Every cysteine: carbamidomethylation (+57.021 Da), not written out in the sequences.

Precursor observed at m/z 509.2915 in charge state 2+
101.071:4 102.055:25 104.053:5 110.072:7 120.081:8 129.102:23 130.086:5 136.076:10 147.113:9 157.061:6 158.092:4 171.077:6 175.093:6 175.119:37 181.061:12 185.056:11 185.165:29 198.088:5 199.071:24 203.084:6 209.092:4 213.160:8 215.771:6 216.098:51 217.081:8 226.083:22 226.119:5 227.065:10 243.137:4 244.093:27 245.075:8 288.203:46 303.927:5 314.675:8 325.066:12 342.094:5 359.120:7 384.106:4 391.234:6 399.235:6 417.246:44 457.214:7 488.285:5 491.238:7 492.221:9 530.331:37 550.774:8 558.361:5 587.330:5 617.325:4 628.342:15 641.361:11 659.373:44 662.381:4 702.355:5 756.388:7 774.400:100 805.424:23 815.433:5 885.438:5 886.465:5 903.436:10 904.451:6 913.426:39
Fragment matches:
mz,ion
147.11,y1
558.36,y6
805.42,y8
213.16,b2
129.10,y1-H2O
130.09,y1-NH3
886.47,y9-H2O
185.17,a2
Proposed peptide: LVSCGLVAAK (prob. 0.90)
Modifications: only the fixed ones
Monoisotopic mass: 1016.5689 Da
Mass error: -0.4 ppm
Intensity explained: 12%
Bonds covered: 3 of 9
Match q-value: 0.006
From protein: NACHT, LRR and PYD domains-containing protein 6 (Nlrp6, Q91WS2)
Likely co-fragmented peptide: NEDELELR/2 at m/z 509.25, with y1 175.12, b2 244.09, y2 288.20, b3 359.12, y3 417.25, y4 530.33, y5 659.37, y6 774.40, y7 903.44

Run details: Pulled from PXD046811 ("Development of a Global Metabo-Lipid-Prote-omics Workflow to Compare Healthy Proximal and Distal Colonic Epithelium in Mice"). The biological source of the sample is Mus musculus. Sample conditions: genotype: wild type; health: healthy. For digestion, trypsin was used. The measurements used Q Exactive HF-X as the mass spectrometer and HCD for fragmentation.